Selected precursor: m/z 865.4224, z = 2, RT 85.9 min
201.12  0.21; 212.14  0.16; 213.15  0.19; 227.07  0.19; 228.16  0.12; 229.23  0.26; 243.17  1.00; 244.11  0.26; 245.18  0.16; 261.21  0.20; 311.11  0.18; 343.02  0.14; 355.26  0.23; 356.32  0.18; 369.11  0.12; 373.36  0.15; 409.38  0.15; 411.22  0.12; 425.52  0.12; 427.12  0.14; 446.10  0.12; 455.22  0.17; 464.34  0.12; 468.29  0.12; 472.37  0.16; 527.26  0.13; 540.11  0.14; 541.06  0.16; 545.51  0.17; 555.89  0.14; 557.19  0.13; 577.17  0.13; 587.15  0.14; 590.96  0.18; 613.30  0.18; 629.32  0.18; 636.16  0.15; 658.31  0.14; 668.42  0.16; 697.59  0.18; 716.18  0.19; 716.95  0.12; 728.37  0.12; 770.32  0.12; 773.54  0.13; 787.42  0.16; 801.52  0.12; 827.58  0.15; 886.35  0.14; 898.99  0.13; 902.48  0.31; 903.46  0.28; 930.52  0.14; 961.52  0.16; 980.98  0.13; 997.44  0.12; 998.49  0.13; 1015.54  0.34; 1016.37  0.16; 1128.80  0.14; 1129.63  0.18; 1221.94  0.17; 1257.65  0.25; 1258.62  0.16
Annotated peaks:
y2: 261.21
b2: 245.18
b3: 373.36
b4: 472.37
b8: 902.48
b9: 1015.54
b11: 1257.65
y2-H2O: 243.17
b2-H2O: 227.07
b3-H2O: 355.26
b4-NH3: 455.22
b9-H2O: 997.44
b9-NH3: 998.49
b9 iso1: 1016.37
b11 iso1: 1258.62
Top hit: EDQVDDAELLELVEL
Estimated probability: 99%
Modifications: none
Monoisotopic mass: 1728.8305 Da
Precursor error: -0.2 ppm
Explained intensity: 33%
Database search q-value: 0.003
Residues the ladder does not order: E1-D2, D5-E8, L10-E11, L12-V13, E14-L15

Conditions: Source species: Arabidopsis thaliana. Peptides were produced with trypsin as the protease. Instrument = Orbitrap Fusion; fragmentation = HCD. The fragment scans are low resolution (about ±0.5 m/z).